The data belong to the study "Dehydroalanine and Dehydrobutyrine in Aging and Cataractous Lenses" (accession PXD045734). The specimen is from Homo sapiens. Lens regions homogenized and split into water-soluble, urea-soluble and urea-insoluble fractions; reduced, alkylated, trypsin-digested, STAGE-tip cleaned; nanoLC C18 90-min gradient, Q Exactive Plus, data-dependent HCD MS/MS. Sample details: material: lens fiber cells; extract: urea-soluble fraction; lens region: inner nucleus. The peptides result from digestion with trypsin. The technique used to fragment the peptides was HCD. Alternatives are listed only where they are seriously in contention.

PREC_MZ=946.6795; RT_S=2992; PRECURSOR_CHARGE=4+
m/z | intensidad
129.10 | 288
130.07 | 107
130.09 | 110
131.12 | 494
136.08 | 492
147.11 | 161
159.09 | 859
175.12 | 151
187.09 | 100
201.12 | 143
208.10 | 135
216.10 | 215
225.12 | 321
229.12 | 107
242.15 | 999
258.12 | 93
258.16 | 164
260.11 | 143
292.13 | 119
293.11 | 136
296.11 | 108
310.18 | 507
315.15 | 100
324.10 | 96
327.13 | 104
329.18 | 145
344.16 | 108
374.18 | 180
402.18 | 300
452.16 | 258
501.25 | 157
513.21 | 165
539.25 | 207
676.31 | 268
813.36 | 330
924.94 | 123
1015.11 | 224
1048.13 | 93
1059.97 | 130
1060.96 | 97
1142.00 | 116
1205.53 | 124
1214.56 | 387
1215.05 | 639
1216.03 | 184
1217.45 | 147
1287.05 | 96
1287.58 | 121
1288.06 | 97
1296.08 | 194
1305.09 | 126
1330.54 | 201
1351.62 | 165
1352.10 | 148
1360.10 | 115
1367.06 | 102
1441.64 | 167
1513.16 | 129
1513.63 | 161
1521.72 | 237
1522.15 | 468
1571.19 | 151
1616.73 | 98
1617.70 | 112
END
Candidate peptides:
#1 IQSGAWVC(cam)YQYPGYRGYQYILEC(cam)DHHGGDYK - highly likely
Mods: carbamidomethylation on C8 and carbamidomethylation on C23 | Calculated mass: 3782.6671 Da | Share of listed intensity explained: 64% | Cleavages seen: 14 of 30 | Protein: Beta-crystallin A3 (CRYBA1, P05813) | Protein's organism: Homo sapiens
Fragment matches: b(2) = 242.15 | W immonium = 159.09 | y(20)^2 isotope = 1215.05 | y(2) = 310.18 | Y immonium = 136.08 | y(20)^2 = 1214.56 | y(7) = 813.36 | b(2)-NH3 = 225.12 | int(SGAW) = 402.18 | y(1)-H2O = 129.10 | y(6) = 676.31 | int(C(cam)YQ) = 452.16 | int(QS) = 216.10 | y(5) = 539.25 | y(11) = 1330.54 | y(21)^2 = 1296.08 | y(23)^2 = 1441.64 | y(1) = 147.11 | y(25)^2 = 1571.19 | y(10) = 1217.45 | b(3) = 329.18 | int(VC(cam)) = 260.11 | y(24)-NH3^2 = 1513.16 | y(20)-H2O^2 = 1205.53 | y(21)-NH3^2 = 1287.58 | int(YQ) = 292.13 | y(22)^2 = 1360.10 | y(1)-NH3 = 130.09 | int(QSGA) = 344.16 | int(C(cam)Y-CO) = 296.11 | int(GAW) = 315.15 | int(C(cam)Y) = 324.10 | y(21)-H2O^2 = 1287.05 | int(AW) = 258.12